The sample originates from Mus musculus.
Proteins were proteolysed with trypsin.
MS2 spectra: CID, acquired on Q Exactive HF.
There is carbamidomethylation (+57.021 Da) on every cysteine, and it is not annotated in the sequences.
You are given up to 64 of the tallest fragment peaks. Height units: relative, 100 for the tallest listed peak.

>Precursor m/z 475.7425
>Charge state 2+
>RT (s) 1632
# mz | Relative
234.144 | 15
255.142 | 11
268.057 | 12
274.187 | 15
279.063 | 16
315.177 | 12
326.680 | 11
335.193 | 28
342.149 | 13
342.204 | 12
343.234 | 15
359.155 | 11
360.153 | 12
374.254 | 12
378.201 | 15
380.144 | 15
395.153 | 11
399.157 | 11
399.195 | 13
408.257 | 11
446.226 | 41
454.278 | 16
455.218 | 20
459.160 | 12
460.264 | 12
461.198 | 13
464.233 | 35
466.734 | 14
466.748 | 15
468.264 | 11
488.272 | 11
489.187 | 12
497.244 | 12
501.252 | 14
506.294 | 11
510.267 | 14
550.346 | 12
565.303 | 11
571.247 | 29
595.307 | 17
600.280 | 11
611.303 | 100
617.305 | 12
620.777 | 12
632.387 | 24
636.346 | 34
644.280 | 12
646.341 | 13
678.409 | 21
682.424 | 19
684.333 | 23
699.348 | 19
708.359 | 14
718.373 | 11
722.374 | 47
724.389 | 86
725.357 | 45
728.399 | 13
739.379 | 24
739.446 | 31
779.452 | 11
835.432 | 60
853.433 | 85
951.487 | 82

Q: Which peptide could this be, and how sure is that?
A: PELFETSK
Estimated confidence: 99%
Other candidates: none

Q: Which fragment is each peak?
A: 234.144 y2; 335.193 y3; 446.226 y4-H2O; 464.233 y4; 466.734 parent-H2O(2+); 611.303 y5; 724.389 y6; 835.432 y7-H2O; 853.433 y7

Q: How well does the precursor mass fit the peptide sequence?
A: The theoretical m/z is 475.7451, which gives an error of -5.5 ppm.

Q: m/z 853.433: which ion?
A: The ion y7 accounts for m/z 853.433: the last 7 residues (ELFETSK), charge 1+.

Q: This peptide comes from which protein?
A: Immunoglobulin-binding protein 1 (Igbp1, Q61249), residues 14 to 21.

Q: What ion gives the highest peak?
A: m/z 611.303 represents y5, namely the last 5 residues (FETSK), charge 1+.